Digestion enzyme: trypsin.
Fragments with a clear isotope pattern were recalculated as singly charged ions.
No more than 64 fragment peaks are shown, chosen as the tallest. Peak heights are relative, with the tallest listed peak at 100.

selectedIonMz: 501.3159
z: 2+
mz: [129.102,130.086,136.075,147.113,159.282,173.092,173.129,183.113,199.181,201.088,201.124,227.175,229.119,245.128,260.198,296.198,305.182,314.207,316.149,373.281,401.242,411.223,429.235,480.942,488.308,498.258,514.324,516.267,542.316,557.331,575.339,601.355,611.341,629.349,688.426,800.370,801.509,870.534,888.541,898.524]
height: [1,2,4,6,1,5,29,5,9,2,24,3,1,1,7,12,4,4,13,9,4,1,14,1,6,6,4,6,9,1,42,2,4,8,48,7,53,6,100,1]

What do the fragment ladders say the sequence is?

Precursor record: m/z 501.3159 | charge 2+ | neutral mass 1000.617 Da.

y ions in order from the C-terminus, measured from water plus a proton (19.018):
y1 147.113: +128.095 = K
y2 260.198: +113.085 = L/I
y3 373.281: +113.083 = L/I
y4 488.308: +115.027 = D
y5 575.339: +87.031 = S
y6 688.426: +113.087 = L/I
y7 801.509: +113.083 = L/I
y8 888.541: +87.032 = S
Last y ion to MH+: 113.08 = L/I

b-ion series, N-terminus onward, starting at 1.007 (a proton):
b2 201.124: +200.117 = a gap that fits L/I + S, or T + V (order open)
b3 314.207: +113.083 = L/I
b5 514.324: +200.117 = a gap that fits L/I + S, or T + V (order open)
b6 629.349: +115.025 = D
Whole peptide (MH+, less water) minus the last b ion: 354.26 = a gap that this step does not resolve

ISLISDLLK is the matched peptide, and its calculated mass is 1000.617 Da. The mass differences alone cannot distinguish L from I.

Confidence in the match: 99%
Identified fragments: y8 at 888.541; y7 at 801.509; y6 at 688.426; y5 at 575.339; a2 at 173.129; b2 at 201.124; internal LISD at 429.235; internal ISD at 316.149; b3-H2O at 296.198; internal LI-CO at 199.181; y3 at 373.281; b6 at 629.349; y2 at 260.198; y1 at 147.113; y4 at 488.308; y8-H2O at 870.534; b2-H2O at 183.113; b3 at 314.207; b6-H2O at 611.341; internal SLIS at 401.242; b5 at 514.324; internal LI at 227.175; a6 at 601.355; y1-NH3 at 130.086; y1-H2O at 129.102; y5-H2O at 557.331; internal DL at 229.119